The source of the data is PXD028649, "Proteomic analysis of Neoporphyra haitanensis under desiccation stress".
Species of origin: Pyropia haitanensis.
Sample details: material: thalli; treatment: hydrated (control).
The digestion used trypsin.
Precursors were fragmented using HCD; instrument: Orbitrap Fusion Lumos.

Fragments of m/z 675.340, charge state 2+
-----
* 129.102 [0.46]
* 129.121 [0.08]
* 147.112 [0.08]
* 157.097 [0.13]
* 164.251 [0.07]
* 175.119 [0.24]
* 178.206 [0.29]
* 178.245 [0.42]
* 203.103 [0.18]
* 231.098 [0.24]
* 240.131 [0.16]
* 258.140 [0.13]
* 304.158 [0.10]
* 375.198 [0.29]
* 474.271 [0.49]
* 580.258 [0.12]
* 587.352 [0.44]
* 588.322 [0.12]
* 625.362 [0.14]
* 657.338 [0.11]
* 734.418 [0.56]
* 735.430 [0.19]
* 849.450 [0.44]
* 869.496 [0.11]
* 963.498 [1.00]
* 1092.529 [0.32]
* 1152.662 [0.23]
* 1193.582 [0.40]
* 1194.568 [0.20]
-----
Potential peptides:
1. GVTENDFIVAER - 99%
Molecular formula: C58H92N16O21
Monoisotopic mass: 1348.6623 Da
Intensity explained: 72%
Backbone bonds with an ion: 10 of 11
Protein: Uncharacterized protein (I4F81_010775, A0ACC3CDL6)
Protein positions: 179-190
Stretches of unproven order: G1-V2
Peak labels:
963.50  y8
734.42  y6
474.27  y4
129.10  a2
849.45  y7
587.35  y5
1193.58  y10
1092.53  y9
375.20  y3
175.12  y1
231.10  internal-TE
203.10  internal-TE-CO
240.13  b3-H2O
258.14  b3
157.10  b2
304.16  y2